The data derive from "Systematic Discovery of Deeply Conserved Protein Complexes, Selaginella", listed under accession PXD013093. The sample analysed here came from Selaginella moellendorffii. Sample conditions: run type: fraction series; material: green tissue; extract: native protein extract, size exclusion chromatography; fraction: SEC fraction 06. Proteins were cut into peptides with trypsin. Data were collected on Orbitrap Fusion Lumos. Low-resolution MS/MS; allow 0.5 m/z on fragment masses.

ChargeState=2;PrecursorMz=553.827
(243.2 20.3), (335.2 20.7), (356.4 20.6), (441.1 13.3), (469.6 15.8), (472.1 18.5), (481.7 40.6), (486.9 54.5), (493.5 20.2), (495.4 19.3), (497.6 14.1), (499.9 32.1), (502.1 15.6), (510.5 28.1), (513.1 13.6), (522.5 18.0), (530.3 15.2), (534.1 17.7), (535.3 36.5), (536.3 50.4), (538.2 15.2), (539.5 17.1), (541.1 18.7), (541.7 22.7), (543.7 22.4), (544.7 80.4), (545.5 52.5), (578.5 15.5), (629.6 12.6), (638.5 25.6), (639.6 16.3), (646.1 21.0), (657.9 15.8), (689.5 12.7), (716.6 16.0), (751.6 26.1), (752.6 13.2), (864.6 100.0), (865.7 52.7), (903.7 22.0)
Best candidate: LELLQIYSK [medium, 80%] or anything else [very low, 20%]
Identified fragments: 243.2 b2 | 356.4 b3 | 469.6 b4 | 497.6 y8++ | 510.5 y4 | 544.7 precursor-H2O++ | 638.5 y5 | 751.6 y6 | 752.6 y6 13C | 864.6 y7 | 865.7 y7 13C